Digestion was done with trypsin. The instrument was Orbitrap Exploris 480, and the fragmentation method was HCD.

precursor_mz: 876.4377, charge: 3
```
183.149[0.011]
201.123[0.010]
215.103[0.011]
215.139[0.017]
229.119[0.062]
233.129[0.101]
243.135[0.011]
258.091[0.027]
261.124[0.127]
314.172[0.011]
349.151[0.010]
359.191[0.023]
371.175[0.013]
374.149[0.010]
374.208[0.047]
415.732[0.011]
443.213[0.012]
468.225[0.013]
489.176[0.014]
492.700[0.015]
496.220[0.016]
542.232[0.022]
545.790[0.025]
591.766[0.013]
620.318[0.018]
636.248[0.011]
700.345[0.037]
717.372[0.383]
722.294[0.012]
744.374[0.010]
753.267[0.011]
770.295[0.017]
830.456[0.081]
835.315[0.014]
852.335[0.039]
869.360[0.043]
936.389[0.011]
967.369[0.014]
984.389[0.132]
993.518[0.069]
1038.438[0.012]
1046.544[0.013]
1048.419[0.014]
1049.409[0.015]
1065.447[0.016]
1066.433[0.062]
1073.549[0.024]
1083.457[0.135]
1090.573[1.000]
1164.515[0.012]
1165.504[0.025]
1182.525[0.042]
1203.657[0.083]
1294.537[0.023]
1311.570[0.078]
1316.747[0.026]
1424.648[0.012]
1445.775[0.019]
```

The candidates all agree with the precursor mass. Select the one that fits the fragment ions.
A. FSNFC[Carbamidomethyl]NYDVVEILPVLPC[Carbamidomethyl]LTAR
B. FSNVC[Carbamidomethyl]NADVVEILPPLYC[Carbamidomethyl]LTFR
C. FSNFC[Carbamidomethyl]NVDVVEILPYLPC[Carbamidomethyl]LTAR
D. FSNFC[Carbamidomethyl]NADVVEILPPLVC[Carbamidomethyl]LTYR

Candidate C, FSNFC[Carbamidomethyl]NVDVVEILPYLPC[Carbamidomethyl]LTAR.

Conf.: secure, 99%
Fragment assignments:
VE-CO internal: 201.123
VD internal: 215.103
LT internal: 215.139
VE internal: 229.119
PY-CO internal: 233.129
EI internal: 243.135
PC[Carbamidomethyl] internal: 258.091
PY internal: 261.124
VDV internal: 314.172
b3: 349.151
y6(2+): 359.191
LPC[Carbamidomethyl] internal: 371.175
C[Carbamidomethyl]NV internal: 374.149
LPY internal: 374.208
y7(2+): 415.732
DVVE internal: 443.213
a4: 468.225
C[Carbamidomethyl]NVD internal: 489.176
b4: 496.220
y9(2+): 545.790
y5: 620.318
y6-NH3: 700.345
y6: 717.372
PYLPC[Carbamidomethyl]L internal: 744.374
b6-NH3: 753.267
b6: 770.295
y7: 830.456
b7-NH3: 852.335
b7: 869.360
b8-NH3: 967.369
b8: 984.389
y8: 993.518
b9-H2O: 1065.447
b9-NH3: 1066.433
y9-NH3: 1073.549
b9: 1083.457
y9: 1090.573
b10-H2O: 1164.515
b10-NH3: 1165.504
b10: 1182.525
y10: 1203.657
b11-NH3: 1294.537
b11: 1311.570
y11: 1316.747
b12: 1424.648
y12: 1445.775